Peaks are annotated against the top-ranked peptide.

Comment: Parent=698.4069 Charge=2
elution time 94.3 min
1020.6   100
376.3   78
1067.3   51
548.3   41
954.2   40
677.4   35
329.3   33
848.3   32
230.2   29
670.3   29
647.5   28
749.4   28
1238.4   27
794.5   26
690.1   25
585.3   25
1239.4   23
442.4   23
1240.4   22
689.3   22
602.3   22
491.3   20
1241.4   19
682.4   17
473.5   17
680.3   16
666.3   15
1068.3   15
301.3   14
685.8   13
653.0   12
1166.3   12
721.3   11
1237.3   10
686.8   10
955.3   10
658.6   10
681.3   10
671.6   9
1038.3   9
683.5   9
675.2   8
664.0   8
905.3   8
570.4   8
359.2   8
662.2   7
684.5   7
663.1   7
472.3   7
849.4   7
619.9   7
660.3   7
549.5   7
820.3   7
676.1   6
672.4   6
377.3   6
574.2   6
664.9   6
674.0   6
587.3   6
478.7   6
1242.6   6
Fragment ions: 301.3 = a1, 329.3 = b1, 359.2 = y1-NH3, 376.3 = y1, 377.3 = y1 M+1, 442.4 = b2, 491.3 = y2, 548.3 = y3, 549.5 = y3 M+1, 602.3 = b3, 647.5 = y4, 689.3 = parent-H2O 2+, 749.4 = b4, 794.5 = y5, 1020.6 = b7
Call: [TMT6plex]-VIC[Carbamidomethyl]FVGDK[TMT6plex]
Assignment confidence: high
Elemental formula: C58[13C]8H108N12[15N]2O16S
Intensity explained: 40%
Bond coverage: 7 of 7
Protein: SWI/SNF-related matrix-associated actin-dependent regulator of chromatin subfamily A member 1 (SMARCA1, P28370)
Position in protein: 260-267
Neutral mass: 1394.799 Da
Order taken from the database: none

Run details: Derived from Homo sapiens. Sample conditions: run type: fraction series; material: hiPSC-derived pancreatic endocrine cells and adult pancreatic islets (mixed in TMT pool); extract: basic pH reversed-phase peptide fraction. The peptides come from proteins digested with trypsin. For these measurements the instrument was Orbitrap Fusion and fragmentation was done by CID. Fragment tolerance: 0.5 m/z.